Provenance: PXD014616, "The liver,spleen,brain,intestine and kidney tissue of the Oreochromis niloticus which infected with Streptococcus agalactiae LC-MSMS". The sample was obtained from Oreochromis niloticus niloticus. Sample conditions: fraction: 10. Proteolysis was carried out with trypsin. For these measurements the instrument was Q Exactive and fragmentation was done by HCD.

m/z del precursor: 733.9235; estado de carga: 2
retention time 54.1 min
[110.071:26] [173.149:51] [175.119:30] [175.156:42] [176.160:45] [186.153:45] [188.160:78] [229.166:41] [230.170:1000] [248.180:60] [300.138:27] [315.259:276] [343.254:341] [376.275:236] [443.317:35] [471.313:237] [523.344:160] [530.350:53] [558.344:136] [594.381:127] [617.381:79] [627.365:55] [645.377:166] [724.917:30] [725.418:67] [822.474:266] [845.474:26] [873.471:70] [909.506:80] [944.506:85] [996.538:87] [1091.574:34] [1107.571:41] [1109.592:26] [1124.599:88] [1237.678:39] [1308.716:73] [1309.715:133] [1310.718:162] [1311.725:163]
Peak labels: 230.170 = cleaved tag; 300.138 = PMA internal; 315.259 = a1; 343.254 = b1; 376.275 = y1; 443.317 = a2; 471.313 = b2; 523.344 = y2; 530.350 = a3; 558.344 = b3; 594.381 = y3; 617.381 = a4; 627.365 = b4-H2O; 645.377 = b4; 724.917 = precursor-H2O++; 725.418 = y4; 822.474 = y5; 845.474 = a6; 873.471 = b6; 909.506 = y6; 944.506 = b7; 996.538 = y7; 1091.574 = b8; 1107.571 = y8-NH3; 1124.599 = y8
Possible peptides: {"[+229.1629]-IQSSPMAFK[+229.1629]": "very high"}
Molecular formula: C61[13C]8H113N13[15N]2O17S
Mass error: -3.0 ppm
Species: Oreochromis niloticus